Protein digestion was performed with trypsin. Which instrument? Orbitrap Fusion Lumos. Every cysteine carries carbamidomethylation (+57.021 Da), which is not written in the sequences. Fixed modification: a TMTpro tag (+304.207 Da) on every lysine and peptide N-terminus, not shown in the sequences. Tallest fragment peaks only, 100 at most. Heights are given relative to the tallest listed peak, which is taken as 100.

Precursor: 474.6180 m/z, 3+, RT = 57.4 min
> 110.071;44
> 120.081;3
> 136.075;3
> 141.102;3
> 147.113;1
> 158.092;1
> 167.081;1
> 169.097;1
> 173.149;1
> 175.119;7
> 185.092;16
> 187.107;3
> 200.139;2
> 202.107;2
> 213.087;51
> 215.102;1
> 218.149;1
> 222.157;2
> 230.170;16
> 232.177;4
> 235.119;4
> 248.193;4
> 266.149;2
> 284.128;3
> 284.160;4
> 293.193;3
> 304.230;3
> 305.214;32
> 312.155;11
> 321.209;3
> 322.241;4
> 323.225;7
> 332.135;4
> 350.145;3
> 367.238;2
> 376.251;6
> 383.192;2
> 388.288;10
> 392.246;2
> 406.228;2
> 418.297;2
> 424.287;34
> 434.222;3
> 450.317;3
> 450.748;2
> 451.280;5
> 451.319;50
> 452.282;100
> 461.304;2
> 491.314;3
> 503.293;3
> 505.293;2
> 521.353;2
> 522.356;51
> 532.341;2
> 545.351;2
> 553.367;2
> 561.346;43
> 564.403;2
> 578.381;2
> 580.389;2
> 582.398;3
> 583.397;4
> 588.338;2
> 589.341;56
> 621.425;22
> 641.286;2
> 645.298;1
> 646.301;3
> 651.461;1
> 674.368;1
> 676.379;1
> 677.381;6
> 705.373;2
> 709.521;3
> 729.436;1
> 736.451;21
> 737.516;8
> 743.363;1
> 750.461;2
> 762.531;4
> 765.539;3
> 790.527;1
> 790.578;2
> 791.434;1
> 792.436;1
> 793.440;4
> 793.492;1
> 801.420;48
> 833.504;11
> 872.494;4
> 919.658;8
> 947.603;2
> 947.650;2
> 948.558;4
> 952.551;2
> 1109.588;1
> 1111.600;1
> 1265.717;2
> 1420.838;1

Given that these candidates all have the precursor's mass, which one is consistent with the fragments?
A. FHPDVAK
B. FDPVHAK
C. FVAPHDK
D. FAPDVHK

Option A, FHPDVAK. How many b and y ions does each candidate match? 9 for A, 4 for B, 2 for C and 2 for D.

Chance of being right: 0.99
Fragment assignments:
  452.282 b1
  589.341 b2
  522.356 y2
  213.087 internal PD
  451.319 y1
  801.420 b4
  110.071 imm. H
  561.346 a2
  424.287 a1
  305.214 whole tag
  621.425 y3
  736.451 y4
  185.092 internal PD-CO
  833.504 y5
  312.155 internal PDV
  235.119 internal HP
  120.081 imm. F
  187.107 internal DV-CO
  350.145 internal HPD
  383.192 internal PDVA
  450.748 b5 2+
  952.551 y6-H2O
  215.102 internal DV